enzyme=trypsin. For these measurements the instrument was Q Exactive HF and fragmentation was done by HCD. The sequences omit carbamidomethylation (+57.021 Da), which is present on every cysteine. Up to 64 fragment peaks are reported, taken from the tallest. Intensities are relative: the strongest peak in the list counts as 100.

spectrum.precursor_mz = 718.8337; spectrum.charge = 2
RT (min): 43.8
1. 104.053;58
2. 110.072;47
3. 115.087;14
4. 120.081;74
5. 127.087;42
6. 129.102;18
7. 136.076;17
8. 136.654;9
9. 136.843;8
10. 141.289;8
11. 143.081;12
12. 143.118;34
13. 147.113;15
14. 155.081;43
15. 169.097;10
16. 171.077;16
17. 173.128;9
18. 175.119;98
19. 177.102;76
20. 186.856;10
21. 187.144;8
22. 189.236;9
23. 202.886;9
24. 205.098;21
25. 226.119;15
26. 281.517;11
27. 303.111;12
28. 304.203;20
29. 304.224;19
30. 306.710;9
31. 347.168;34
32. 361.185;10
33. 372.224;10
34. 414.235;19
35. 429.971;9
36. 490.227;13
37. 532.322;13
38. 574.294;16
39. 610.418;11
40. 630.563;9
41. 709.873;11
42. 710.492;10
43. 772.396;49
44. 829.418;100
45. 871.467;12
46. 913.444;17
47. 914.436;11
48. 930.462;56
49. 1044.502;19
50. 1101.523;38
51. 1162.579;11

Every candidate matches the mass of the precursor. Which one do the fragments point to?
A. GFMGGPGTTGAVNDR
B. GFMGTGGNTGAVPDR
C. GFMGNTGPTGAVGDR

C
Tally of matched b and y ions: 5 for A, 5 for B and 9 for C.

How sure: 0.99
Matched peaks: {"104.053": "M immonium", "120.081": "F immonium", "127.087": "internal GP-CO", "155.081": "internal GP", "175.119": "y_1", "177.102": "a_2", "205.098": "b_2", "303.111": "internal MGN", "347.168": "y_3", "574.294": "y_6", "772.396": "y_8", "829.418": "y_9", "913.444": "y_10-NH3", "930.462": "y_10", "1044.502": "y_11", "1101.523": "y_12"}